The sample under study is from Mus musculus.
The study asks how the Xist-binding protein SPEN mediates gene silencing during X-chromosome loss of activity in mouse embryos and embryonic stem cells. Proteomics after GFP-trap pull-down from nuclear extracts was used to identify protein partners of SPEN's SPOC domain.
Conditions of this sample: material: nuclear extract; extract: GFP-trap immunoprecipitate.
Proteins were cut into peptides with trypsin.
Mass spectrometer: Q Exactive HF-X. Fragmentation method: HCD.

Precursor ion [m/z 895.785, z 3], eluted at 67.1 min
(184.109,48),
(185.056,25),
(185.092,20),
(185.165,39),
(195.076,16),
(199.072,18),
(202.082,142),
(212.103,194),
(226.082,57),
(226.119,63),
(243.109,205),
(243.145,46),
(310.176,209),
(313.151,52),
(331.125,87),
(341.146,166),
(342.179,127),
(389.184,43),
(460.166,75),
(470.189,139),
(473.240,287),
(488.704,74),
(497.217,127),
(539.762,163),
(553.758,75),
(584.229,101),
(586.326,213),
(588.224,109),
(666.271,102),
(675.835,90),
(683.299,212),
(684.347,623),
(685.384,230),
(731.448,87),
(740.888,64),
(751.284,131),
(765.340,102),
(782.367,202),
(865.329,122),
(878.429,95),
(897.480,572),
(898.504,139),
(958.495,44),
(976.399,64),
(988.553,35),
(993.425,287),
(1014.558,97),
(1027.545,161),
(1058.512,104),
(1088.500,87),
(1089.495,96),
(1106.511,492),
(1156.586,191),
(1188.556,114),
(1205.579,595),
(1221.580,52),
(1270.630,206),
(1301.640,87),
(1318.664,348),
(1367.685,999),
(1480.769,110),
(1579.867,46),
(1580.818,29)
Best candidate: NSEEQYNKIVIPNEENVVIYYK, confident, 99%
PTMs: none
Elemental formula: C121H185N29O40
Monoisotopic mass: 2684.3334 Da
Bond coverage: 17 of 21
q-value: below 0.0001
Order taken from the database: N1-S2, N16-V18, Y21-K22
Identified fragments:
- 1367.685: y11
- 684.347: y11++
- 1205.579: b10
- 1106.511: b9
- 1318.664: b11
- 993.425: b8
- 473.240: y3
- 586.326: y4
- 683.299: internal-PNEENV
- 310.176: y2
- 1270.630: y10
- 212.103: internal-PN
- 1156.586: y9
- 341.146: internal-PNE
- 1027.545: y8
- 202.082: b2
- 898.504: y7
- 470.189: internal-PNEE
- 751.284: b6
- 497.217: b8++
- 865.329: b7
- 1188.556: b10-NH3
- 1480.769: y12
- 588.224: b5
- 584.229: internal-PNEEN
- 1089.495: b9-H2O isotope
- 675.835: y11-NH3++
- 1088.500: b9-H2O
- 331.125: b3
- 1301.640: b11-NH3
- 553.758: b9++
- 460.166: b4
- 488.704: b8-NH3++
- 740.888: y12++
- 976.399: b8-NH3
- 184.109: internal-PN-CO
- 243.145: internal-NK
- 185.056: b2-NH3